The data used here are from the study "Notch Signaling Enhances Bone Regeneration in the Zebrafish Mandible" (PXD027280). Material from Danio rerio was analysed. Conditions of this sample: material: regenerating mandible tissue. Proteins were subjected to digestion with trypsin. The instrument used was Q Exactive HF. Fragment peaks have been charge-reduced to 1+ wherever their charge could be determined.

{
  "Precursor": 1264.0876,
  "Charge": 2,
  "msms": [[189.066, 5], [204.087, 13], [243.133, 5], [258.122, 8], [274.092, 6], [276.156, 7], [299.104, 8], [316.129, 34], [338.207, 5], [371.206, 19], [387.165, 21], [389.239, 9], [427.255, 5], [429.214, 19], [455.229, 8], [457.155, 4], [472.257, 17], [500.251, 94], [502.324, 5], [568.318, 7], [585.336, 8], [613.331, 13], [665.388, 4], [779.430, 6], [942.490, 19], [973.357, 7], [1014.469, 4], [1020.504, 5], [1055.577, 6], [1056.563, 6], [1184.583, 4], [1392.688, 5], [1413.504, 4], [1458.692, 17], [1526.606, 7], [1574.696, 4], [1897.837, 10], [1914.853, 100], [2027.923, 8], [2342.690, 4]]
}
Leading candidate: LAWEIPEDDGGC[Carbamidomethyl]EIYNYIIEK - firm
Mods: carbamidomethylation on C12
Error: -0.7 ppm
Share of listed intensity explained: 81%
Organism: Danio rerio
Precursor neutral mass: 2526.161 Da
Stretches of unproven order: L1-W3, P6-D9, G10-E13, E20-K21
Identified fragments: 1914.853 (y16+), 500.251 (b4+), 316.129 (int. WE), 387.165 (int. AWE), 942.490 (y7+), 429.214 (int. WEI), 371.206 (b3+), 1458.692 (y12+), 472.257 (a4+), 613.331 (b5+), 1897.837 (y16-NH3+), 389.239 (y3+), 258.122 (int. AW), 2027.923 (y17+), 585.336 (a5+), 276.156 (y2+), 779.430 (y6+), 1055.577 (y8+), 502.324 (y4+), 243.133 (int. EI), 665.388 (y5+), 457.155 (int. PEDD), 1014.469 (y17++)